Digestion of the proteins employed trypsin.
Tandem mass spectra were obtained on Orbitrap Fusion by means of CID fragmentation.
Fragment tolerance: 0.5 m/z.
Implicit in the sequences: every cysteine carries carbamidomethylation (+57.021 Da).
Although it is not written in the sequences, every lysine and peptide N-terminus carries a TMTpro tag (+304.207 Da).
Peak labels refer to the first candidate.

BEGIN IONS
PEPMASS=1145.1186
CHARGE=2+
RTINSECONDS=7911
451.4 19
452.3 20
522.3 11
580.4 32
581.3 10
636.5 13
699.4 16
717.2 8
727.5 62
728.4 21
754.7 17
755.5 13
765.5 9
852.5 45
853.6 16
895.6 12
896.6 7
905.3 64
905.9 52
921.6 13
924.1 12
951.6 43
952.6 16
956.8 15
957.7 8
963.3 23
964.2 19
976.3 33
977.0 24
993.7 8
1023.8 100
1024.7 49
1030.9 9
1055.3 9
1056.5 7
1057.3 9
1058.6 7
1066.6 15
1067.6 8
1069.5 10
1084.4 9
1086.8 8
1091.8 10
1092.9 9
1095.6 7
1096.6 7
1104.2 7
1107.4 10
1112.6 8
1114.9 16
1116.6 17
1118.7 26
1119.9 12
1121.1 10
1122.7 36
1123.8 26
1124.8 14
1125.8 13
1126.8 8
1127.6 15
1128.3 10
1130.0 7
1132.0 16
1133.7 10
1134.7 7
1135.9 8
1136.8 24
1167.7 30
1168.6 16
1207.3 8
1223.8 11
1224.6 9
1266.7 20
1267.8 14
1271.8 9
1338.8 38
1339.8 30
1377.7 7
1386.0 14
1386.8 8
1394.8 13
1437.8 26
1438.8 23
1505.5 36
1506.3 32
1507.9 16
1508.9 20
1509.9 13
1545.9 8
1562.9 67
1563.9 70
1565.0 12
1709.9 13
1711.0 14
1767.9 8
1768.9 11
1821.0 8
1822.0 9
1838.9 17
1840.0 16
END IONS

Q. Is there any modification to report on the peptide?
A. Modifications to report: none.

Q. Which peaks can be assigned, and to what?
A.
m/z 451.4: y1 +K
m/z 522.3: y2 +A
m/z 636.5: y3 +N
m/z 765.5: y4 +E
m/z 852.5: y5 +S
m/z 951.6: y6 +V
m/z 1066.6: y7 +D
m/z 1167.7: y8 +T
m/z 1266.7: y9 +V
m/z 1394.8: y10 +Q
m/z 1562.9: y12 +PA
m/z 1709.9: y13 +F
m/z 452.3: b1 +F
m/z 580.4: b2 +Q
m/z 727.5: b3 +F
m/z 895.6: b5 +PA
m/z 1122.7: b7 +QV
m/z 1223.8: b8 +T
m/z 1338.8: b9 +D
m/z 1437.8: b10 +V
m/z 1767.9: b13 +SEN
m/z 1838.9: b14 +A
m/z 1377.7: y10-NH3
m/z 1545.9: y12-NH3
m/z 1507.9: b11-NH3
m/z 699.4: a3
m/z 1821.0: b14-H2O or y14-NH3
m/z 581.3: b2 13C
m/z 728.4: b3 13C
m/z 853.6: y5 13C
m/z 896.6: b5 13C
m/z 952.6: y6 13C
m/z 1067.6: y7 13C
m/z 1123.8: b7 13C
m/z 1168.6: y8 13C
m/z 1224.6: b8 13C
m/z 1267.8: y9 13C
m/z 1339.8: b9 13C
m/z 1438.8: b10 13C
m/z 1563.9: y12 13C
m/z 1711.0: y13 13C
m/z 1768.9: b13 13C
m/z 1840.0: b14 13C

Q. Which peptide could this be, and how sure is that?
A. FQFPAQVTDVSENAK (99%)

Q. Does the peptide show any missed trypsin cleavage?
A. No, none.

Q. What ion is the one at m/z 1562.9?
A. Ion: y12. m/z: 1562.9. Corresponds to the last 12 residues (PAQVTDVSENAK), charge 1+.

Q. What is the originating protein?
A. Serine/threonine-protein kinase MRCK alpha (CDC42BPA, Q5VT25), residues 301 to 315.

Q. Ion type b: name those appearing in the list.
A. b1, b2, b3, b5, b7, b8, b9, b10, b13 and b14.